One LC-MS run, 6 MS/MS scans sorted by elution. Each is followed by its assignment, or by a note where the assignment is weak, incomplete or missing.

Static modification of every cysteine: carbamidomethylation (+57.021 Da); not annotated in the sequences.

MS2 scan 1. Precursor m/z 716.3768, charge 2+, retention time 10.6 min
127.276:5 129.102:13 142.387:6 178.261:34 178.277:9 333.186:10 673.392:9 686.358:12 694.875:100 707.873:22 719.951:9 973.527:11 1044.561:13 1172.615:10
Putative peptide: KMQANNAK[Carbamyl]AVSAR
Confidence in the match: 0.30
Also possible: something unlisted (confidence 0.70)
Measured neutral mass: 1430.739 Da
Marked peaks: y3+ = 333.186 | p-NH3++ = 707.873 | y9+ = 973.527 | y10+ = 1044.561 | y11+ = 1172.615

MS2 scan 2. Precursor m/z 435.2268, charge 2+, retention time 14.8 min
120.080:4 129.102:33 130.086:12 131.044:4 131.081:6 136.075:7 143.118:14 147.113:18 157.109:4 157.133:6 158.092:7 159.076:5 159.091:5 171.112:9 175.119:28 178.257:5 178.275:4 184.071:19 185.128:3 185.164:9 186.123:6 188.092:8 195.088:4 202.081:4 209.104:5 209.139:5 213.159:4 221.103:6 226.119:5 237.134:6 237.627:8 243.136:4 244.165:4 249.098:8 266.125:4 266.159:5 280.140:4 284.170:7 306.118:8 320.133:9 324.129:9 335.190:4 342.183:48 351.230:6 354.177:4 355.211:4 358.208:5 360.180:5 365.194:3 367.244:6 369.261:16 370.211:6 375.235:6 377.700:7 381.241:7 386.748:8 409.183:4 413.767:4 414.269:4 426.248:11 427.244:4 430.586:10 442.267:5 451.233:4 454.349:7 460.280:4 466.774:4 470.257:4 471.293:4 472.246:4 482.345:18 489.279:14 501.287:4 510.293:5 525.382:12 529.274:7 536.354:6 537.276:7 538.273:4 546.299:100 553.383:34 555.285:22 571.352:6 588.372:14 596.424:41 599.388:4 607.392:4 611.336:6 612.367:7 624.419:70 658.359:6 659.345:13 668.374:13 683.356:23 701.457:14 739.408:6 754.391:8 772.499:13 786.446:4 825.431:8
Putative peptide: [Carbamyl]-SALEAAHK
Confidence in the match: 0.40
Also possible: something unlisted (confidence 0.60)
Measured neutral mass: 868.439 Da
Marked peaks: y1-H2O+ = 129.102 | y1-NH3+ = 130.086 | b1+ = 131.044 | y1+ = 147.113 | b2-H2O+ = 184.071 | b2+ = 202.081 | y2-H2O+ = 266.159 | y2+ = 284.170 | y3+ = 355.211 | y7++ = 370.211 | y4+ = 426.248 | y5-H2O+ = 537.276 | y5+ = 555.285 | y6+ = 668.374 | y7+ = 739.408

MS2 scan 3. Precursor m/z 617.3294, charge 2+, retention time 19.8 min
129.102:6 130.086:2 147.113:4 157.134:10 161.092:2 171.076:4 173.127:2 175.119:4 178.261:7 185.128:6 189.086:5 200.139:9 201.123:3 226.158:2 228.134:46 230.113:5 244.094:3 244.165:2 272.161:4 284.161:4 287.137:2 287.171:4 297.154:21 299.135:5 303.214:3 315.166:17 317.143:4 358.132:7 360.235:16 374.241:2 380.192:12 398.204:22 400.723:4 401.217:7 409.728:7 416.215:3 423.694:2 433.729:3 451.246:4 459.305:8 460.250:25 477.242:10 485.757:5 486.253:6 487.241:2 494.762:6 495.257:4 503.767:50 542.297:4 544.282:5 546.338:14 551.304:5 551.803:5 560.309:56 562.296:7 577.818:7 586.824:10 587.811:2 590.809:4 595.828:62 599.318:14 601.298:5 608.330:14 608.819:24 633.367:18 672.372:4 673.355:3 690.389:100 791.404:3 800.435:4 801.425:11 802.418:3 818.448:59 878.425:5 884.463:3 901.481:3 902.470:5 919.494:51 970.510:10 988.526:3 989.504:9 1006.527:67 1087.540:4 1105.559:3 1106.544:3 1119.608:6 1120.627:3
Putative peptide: [Carbamyl]-ALSTQGSSVGRK
Confidence in the match: 0.85
Also possible: something unlisted (confidence 0.15)
Precursor error: -2.5 ppm
Measured neutral mass: 1232.644 Da
Marked peaks: y1-H2O+ = 129.102 | y1-NH3+ = 130.086 | y1+ = 147.113 | internal ST-CO = 161.092 | internal ST-H2O = 171.076 | internal LS-CO = 173.127 | internal ST = 189.086 | a2+ = 200.139 | internal LS = 201.123 | b2+ = 228.134 | internal TQ = 230.113 | internal TQG = 287.137 | a3+ = 287.171 | b3-H2O+ = 297.154 | internal STQ-H2O = 299.135 | y2+ = 303.214 | b3+ = 315.166 | internal STQ = 317.143 | y3+ = 360.235 | b4-H2O+ = 398.204 | y8-H2O++ = 400.723 | y8-NH3++ = 401.217 | y8++ = 409.728 | b4+ = 416.215 | y9-H2O++ = 451.246 | y4+ = 459.305 | y9++ = 460.250 | y10-H2O++ = 494.762 | y10-NH3++ = 495.257 | y10++ = 503.767 | y5+ = 546.338 | y11-H2O++ = 551.304 | y11-H2O++ M+1 = 551.803 | y11++ = 560.309 | b6+ = 601.298 | p-H2O++ = 608.330 | p-NH3++ = 608.819 | y6+ = 633.367 | y7-H2O+ = 672.372 | y7+ = 690.389 | y8-H2O+ = 800.435 | y8-NH3+ = 801.425 | y8+ = 818.448 | y9-H2O+ = 901.481 | y9-NH3+ = 902.470 | y9+ = 919.494 | y10-NH3+ = 989.504 | y10+ = 1006.527 | b11+ = 1087.540 | y11+ = 1119.608

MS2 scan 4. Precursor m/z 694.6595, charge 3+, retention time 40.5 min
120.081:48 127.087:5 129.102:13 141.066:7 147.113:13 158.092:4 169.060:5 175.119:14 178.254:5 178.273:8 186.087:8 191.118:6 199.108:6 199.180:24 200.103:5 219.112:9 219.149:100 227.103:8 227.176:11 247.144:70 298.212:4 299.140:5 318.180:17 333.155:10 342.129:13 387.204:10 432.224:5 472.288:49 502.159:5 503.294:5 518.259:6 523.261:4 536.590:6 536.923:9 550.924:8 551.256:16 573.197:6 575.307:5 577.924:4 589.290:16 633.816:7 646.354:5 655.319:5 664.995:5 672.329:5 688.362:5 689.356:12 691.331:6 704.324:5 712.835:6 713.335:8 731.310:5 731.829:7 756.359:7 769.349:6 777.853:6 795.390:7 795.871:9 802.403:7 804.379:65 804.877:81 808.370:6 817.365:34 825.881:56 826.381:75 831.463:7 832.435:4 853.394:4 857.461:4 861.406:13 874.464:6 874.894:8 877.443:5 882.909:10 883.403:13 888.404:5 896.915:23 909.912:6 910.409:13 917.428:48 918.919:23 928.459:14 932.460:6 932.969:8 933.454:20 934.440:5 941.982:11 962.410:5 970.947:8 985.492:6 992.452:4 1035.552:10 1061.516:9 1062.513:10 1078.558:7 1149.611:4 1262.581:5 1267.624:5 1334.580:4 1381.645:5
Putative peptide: VFANPEDCAGFGKGENAK[Carbamyl]K
Confidence in the match: 0.85
Also possible: something unlisted (confidence 0.15)
Precursor error: -3.3 ppm
Measured neutral mass: 2080.957 Da
Marked peaks: immonium F = 120.081 | y1-H2O+ = 129.102 | y1+ = 147.113 | a2+ = 219.149 | b2+ = 247.144 | b3+ = 318.180 | internal FAN = 333.155 | internal PED = 342.129 | b4+ = 432.224 | internal PEDC = 502.159 | y4+ = 503.294 | internal PEDCA = 573.197 | y11++ = 575.307 | y12++ = 655.319 | y6-NH3+ = 672.329 | y6+ = 689.356 | y13-NH3++ = 704.324 | y13++ = 712.835 | y13++ M+1 = 713.335 | y15-NH3++ = 817.365 | y15++ = 825.881 | y15++ M+1 = 826.381 | y8-NH3+ = 857.461 | y8+ = 874.464 | y16++ = 882.909 | y16++ M+1 = 883.403 | y17-NH3++ = 909.912 | y17-NH3++ M+1 = 910.409 | y10+ = 1078.558 | y11+ = 1149.611

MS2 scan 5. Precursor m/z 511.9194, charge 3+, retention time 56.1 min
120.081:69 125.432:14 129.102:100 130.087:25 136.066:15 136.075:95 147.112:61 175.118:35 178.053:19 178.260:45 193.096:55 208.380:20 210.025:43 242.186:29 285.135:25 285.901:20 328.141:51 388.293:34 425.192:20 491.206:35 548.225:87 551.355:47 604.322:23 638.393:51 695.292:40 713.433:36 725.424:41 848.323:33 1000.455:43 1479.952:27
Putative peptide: [Carbamyl]-FHYGFNSSYLKK
Confidence in the match: 0.90
Precursor error: -3.2 ppm
Measured neutral mass: 1532.736 Da
Marked peaks: immonium F = 120.081 | y1-H2O+ = 129.102 | y1-NH3+ = 130.087 | immonium Y = 136.075 | y1+ = 147.112 | internal LK = 242.186 | b2+ = 328.141 | y3+ = 388.293 | b3+ = 491.206 | b4+ = 548.225 | y4+ = 551.355 | y5+ = 638.393 | b5+ = 695.292 | y6+ = 725.424

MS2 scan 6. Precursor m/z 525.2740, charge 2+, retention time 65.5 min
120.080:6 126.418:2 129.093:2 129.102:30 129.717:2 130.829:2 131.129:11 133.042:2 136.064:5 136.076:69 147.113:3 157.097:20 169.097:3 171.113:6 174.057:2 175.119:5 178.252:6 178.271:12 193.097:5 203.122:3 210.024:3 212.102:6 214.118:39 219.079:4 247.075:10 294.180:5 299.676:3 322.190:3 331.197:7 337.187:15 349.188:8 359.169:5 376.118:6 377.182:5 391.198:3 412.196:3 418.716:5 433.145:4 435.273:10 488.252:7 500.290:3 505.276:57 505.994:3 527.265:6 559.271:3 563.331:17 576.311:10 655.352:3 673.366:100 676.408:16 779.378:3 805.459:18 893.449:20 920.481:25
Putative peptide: [Carbamyl]-IGYPAPNFK
Confidence in the match: 0.90
Precursor error: -0.7 ppm
Measured neutral mass: 1048.533 Da
Marked peaks: immonium F = 120.080 | a1+ = 129.102 | immonium Y = 136.076 | y1+ = 147.113 | b1+ = 157.097 | internal PA = 169.097 | internal PN = 212.102 | b2+ = 214.118 | y2+ = 294.180 | y6++ = 337.187 | a3+ = 349.188 | b3-H2O+ = 359.169 | b3+ = 377.182 | y3-NH3+ = 391.198 | y7++ = 418.716 | y4-NH3+ = 488.252 | y4+ = 505.276 | b5-H2O+ = 527.265 | y5+ = 576.311 | y6+ = 673.366 | y8+ = 893.449

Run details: The sample was sourced from Mus musculus. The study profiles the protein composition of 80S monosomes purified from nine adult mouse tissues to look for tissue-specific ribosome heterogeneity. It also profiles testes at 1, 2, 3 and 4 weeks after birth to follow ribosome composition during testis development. Sample conditions: material: liver; time: adult; extract: 80S ribosome (monosome) proteins. The protease used was trypsin. Instrument and fragmentation method: Orbitrap Fusion Lumos, HCD.